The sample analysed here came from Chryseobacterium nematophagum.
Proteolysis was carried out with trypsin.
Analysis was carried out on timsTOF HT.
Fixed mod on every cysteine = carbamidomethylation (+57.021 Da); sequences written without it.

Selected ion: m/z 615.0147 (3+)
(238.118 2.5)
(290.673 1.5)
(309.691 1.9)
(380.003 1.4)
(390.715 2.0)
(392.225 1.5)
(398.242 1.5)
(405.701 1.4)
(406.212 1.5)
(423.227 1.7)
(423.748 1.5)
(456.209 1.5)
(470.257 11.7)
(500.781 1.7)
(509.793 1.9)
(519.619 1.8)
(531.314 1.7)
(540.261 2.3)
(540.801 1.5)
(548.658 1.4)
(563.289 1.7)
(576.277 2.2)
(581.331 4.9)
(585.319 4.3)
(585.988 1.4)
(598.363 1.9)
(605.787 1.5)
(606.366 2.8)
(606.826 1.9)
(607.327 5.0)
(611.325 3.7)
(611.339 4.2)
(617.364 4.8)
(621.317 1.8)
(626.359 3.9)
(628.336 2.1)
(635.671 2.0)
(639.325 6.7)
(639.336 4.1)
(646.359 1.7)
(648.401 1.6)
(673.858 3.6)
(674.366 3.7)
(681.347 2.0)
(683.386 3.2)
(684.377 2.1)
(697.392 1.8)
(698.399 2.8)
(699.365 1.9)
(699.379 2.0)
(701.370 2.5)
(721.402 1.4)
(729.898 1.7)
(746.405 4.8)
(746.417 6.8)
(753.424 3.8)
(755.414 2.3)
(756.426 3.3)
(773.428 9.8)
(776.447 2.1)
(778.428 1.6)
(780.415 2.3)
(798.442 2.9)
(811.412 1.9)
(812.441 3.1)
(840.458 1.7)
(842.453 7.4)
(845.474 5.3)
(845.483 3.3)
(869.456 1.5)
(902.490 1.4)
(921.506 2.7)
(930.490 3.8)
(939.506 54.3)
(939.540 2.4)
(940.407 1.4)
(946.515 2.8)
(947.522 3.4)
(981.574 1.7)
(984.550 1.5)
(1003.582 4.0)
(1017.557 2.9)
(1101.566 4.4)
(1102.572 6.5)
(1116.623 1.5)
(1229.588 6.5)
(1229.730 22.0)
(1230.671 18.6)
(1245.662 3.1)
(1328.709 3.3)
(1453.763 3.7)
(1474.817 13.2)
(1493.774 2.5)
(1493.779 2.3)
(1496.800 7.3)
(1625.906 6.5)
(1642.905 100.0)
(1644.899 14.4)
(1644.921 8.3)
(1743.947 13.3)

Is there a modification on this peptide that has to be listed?
No, none.

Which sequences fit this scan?
VTPAKTEVATVEKENVK (confidence 0.90) / VTPAKTEVTAVEKENVK (confidence 0.10)
The evidence is split between these peptides.

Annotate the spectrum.
1642.905 is y15, 1743.947 is y16, 1474.817 is y13, 773.428 is y14++, 845.474 is y7, 581.331 is b6-NH3, 617.364 is y5, 746.405 is y6, 673.858 is y12++, 1328.709 is y12-H2O, 1245.662 is y11, 1017.557 is y9, 946.515 is y8, 598.363 is b6, 840.458 is b16-NH3++, 1116.623 is y10, 540.801 is b11-NH3++, 398.242 is int. TPAK, 290.673 is b6-H2O++
Further peaks fit a co-eluting peptide: KYPSAVFHPGK, 2+, precursor 615.84. Ions: 646.359 is b6, 755.414 is y7, 842.453 is y8, 930.490 is b8, 939.506 is y9, 1102.572 is y10